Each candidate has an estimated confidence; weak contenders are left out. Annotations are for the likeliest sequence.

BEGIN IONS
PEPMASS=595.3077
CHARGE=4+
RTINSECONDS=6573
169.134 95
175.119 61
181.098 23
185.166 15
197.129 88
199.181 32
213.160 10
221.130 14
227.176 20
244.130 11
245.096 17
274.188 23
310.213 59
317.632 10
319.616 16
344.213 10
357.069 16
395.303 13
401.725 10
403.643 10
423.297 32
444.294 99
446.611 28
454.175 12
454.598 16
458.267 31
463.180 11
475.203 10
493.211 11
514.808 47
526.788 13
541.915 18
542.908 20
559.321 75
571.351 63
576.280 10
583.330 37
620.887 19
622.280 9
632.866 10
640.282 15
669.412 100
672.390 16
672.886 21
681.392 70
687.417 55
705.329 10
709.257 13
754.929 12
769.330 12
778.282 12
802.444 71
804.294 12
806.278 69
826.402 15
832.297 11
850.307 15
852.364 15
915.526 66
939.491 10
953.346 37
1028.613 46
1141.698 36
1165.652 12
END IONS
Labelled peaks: nothing assigned
Peptide call: no peptide assigned
Neutral mass: 2377.202 Da

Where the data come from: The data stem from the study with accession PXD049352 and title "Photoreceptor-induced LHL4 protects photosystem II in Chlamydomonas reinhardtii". The sample comes from Chlamydomonas reinhardtii. Digestion of the proteins employed trypsin. The instrument was Orbitrap Exploris 480.